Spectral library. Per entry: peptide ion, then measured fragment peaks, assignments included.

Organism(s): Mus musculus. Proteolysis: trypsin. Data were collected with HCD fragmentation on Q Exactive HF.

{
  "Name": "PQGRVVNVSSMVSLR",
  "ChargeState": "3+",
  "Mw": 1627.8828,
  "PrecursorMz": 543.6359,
  "Mz": [104.053, 110.072, 115.087, 120.081, 129.102, 130.086, 136.076, 147.113, 157.097, 175.119, 205.100, 217.160, 226.118, 233.096, 305.195, 319.192, 367.700, 375.235, 376.214, 411.749, 425.747, 469.265, 474.303, 537.962, 538.302, 577.320, 605.343, 611.307, 637.378, 641.841, 692.375, 698.381, 702.392, 751.419, 757.909, 766.422, 779.406, 822.490, 850.489, 878.471],
  "rel": [20, 12, 18, 29, 22, 13, 17, 19, 33, 30, 33, 36, 22, 18, 13, 17, 17, 32, 84, 21, 17, 12, 53, 13, 20, 30, 37, 20, 14, 32, 78, 58, 63, 68, 25, 90, 100, 14, 12, 13],
  "label": ["immonium M", "", "", "", "", "", "", "", "", "y1+", "", "", "b2+", "", "", "b6++", "b7-NH3++", "y3+", "b7++", "", "b8++", "b9++", "y4+", "prec-NH3+++", "", "", "y5+", "", "b6+", "", "y6+", "", "y13++", "b7+", "y14-NH3++", "y14++", "y7+", "a8+", "b8+", "y8+"]
}
Estimated probability: 99%

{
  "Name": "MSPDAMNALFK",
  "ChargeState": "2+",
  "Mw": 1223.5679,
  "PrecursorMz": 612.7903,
  "Mz": [104.053, 110.072, 120.081, 129.102, 130.086, 136.076, 146.063, 147.113, 157.097, 169.134, 173.092, 185.092, 185.164, 187.145, 191.085, 197.129, 201.123, 212.103, 213.087, 215.139, 219.080, 235.144, 263.139, 284.125, 294.181, 301.332, 499.262, 503.755, 506.296, 592.347, 600.248, 687.409, 690.390, 713.329, 723.384, 794.422, 887.523, 909.449, 1006.502, 1093.534],
  "rel": [30, 38, 43, 42, 24, 85, 35, 50, 10, 14, 11, 28, 13, 17, 43, 10, 10, 11, 36, 10, 20, 51, 14, 21, 25, 24, 10, 100, 10, 20, 15, 18, 16, 10, 18, 48, 15, 73, 42, 11],
  "label": ["immonium M", "", "immonium F", "y1-H2O+", "y1-NH3+", "", "", "y1+", "internal-SP-CO", "", "", "internal-SP", "", "", "a2+", "", "", "", "internal-PD", "", "b2+", "", "", "internal-PDA", "y2+", "", "", "y9++", "", "y5+", "internal-PDAMNA", "", "", "", "y6+", "y7+", "", "y8+", "y9+", "y10+"]
}
Estimated probability: 99%

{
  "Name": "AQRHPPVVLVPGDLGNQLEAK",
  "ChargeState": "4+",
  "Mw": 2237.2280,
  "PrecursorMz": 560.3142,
  "Mz": [110.072, 120.081, 129.102, 130.086, 136.076, 138.055, 147.113, 156.077, 218.150, 270.108, 297.120, 301.326, 322.681, 354.166, 379.724, 393.722, 429.256, 443.256, 460.277, 485.800, 493.264, 499.798, 533.314, 539.965, 549.332, 556.050, 571.295, 597.320, 662.840, 672.348, 683.884, 702.377, 720.428, 732.403, 734.384, 747.402, 759.399, 785.433, 897.447, 1097.656],
  "rel": [19, 20, 27, 14, 34, 9, 26, 14, 13, 44, 12, 17, 12, 12, 11, 20, 12, 69, 10, 9, 12, 100, 10, 10, 49, 9, 14, 20, 14, 16, 18, 11, 16, 21, 19, 10, 44, 12, 17, 11],
  "label": ["immonium H", "", "y1-H2O+", "y1-NH3+", "", "", "y1+", "", "y2+", "internal-PGD", "", "", "", "", "", "b7++", "", "b8++", "y4+", "", "b4+", "b9++", "", "", "b10++", "", "y11++", "", "", "", "b13++", "y6+", "", "", "", "", "y7+", "", "", "b10+"]
}
Estimated probability: 99%